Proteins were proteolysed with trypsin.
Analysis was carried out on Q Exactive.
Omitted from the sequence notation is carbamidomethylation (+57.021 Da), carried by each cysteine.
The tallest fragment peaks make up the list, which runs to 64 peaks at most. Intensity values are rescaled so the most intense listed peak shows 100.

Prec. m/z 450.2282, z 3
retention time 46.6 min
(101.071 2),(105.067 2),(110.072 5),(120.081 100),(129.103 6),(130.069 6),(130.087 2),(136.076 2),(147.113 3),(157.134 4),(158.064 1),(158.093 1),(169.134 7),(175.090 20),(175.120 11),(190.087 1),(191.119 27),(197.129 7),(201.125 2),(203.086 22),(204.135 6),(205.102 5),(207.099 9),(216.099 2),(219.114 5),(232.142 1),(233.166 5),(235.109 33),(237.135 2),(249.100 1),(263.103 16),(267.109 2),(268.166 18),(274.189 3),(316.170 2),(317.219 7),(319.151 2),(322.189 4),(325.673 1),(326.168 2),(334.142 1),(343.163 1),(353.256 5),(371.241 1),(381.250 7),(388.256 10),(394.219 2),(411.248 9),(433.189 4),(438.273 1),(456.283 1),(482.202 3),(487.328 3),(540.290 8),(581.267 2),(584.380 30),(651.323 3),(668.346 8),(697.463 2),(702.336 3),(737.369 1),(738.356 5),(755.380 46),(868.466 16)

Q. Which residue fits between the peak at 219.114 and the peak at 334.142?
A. Difference 115.028, in line with aspartate (D) (residue mass 115.027).

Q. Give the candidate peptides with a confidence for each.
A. AFDFLSQEHVR, probability 0.99

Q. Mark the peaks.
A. y1 175.12, y2 274.19, y3 411.25, y4 540.29, y5 668.35, y6 755.38, y7 868.47, b2 219.11, b3 334.14, y1-17 158.09, y3-17 394.22, y5-17 651.32, y5-18(2+) 325.67, y5-17(2+) 326.17, y6-18 737.37, y6-17 738.36, a2 191.12, internal-LS 201.13, internal-SQ 216.10, internal-FD-28 235.11, internal-HV 237.14, internal-EH-18 249.10, internal-FD 263.10, internal-EH 267.11, internal-SQEH 482.20, Imm-Q 101.07, Imm-H 110.07, Imm-F 120.08
Likely also present: MAIPVALGK, charge 2, m/z 450.27; its peaks: y1 147.11, b2 203.09, y2 204.14, b3 316.17, y3 317.22, y4 388.26, y5 487.33, y6 584.38, y7 697.46